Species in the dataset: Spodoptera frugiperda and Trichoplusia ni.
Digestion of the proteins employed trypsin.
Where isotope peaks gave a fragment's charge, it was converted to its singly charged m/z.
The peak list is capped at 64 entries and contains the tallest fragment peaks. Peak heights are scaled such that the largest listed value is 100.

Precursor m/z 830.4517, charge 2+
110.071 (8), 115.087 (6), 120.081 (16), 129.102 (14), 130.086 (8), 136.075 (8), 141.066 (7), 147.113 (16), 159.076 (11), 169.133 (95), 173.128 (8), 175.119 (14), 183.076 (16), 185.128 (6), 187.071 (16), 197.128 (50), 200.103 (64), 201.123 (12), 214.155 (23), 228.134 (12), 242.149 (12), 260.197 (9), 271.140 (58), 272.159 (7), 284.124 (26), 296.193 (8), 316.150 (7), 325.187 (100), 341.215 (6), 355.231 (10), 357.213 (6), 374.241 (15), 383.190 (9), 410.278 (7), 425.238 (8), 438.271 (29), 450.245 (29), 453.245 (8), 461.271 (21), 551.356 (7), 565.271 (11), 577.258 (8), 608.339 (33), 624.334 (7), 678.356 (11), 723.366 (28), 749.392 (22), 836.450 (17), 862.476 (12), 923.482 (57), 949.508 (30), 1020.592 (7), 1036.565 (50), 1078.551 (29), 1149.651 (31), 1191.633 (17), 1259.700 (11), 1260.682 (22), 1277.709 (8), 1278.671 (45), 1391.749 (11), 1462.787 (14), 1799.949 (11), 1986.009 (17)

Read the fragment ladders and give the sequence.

The precursor has m/z 830.4517 and charge 2+, which gives a neutral mass of 1658.889 Da.

The y ions, taken from the C-terminus, build up from water plus a proton (19.018):
y1 147.113: +128.095 = K
y2 260.197: +113.084 = L/I
y3 374.241: +114.044 = N
y4 461.271: +87.030 = S
y5 608.339: +147.068 = F
y6 723.366: +115.027 = D
y7 836.450: +113.084 = L/I
y8 923.482: +87.032 = S
y9 1036.565: +113.083 = L/I
y10 1149.651: +113.086 = L/I
y11 1277.709: +128.058 = Q
MH+ exceeds the last y ion by 382.19, corresponding to an unresolved gap

Take a proton (1.007) as the start and read the b series from the N-terminus:
b(n) 187.071: +186.064 = perhaps W, or A + D, or E + G (order unknown)
b(n) 284.124: +97.053 = P
b(n) 383.190: +99.066 = V
b(n) 624.334: +241.144 = perhaps L/I + Q (order unknown)

These singly charged ions give only part of the sequence: [186.064 Da]PVQLLSLDFSNLK. Read L as L or I.

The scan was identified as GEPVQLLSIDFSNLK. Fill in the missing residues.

GE accounts for the 186.064 gap (calc. 186.064).
Its calculated mass is 1658.888 Da, and the precursor gives 1658.889.

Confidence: high, 99%
Fragment annotation: {"147.113": "y1 +K", "260.197": "y2 +L", "374.241": "y3 +N", "461.271": "y4 +S", "608.339": "y5 +F", "723.366": "y6 +D", "836.450": "y7 +I", "923.482": "y8 +S", "1036.565": "y9 +L", "1149.651": "y10 +L", "1277.709": "y11 +Q", "187.071": "b2 +GE", "284.124": "b3 +P", "383.190": "b4 +V", "624.334": "b6 +QL", "129.102": "y1-H2O", "130.086": "y1-NH3", "357.213": "y3-NH3", "1259.700": "y11-H2O", "1260.682": "y11-NH3", "159.076": "a2", "316.150": "SID internal", "325.187": "PVQ internal", "355.231": "QLL internal", "438.271": "PVQL internal", "551.356": "PVQLL internal", "120.081": "imm F"}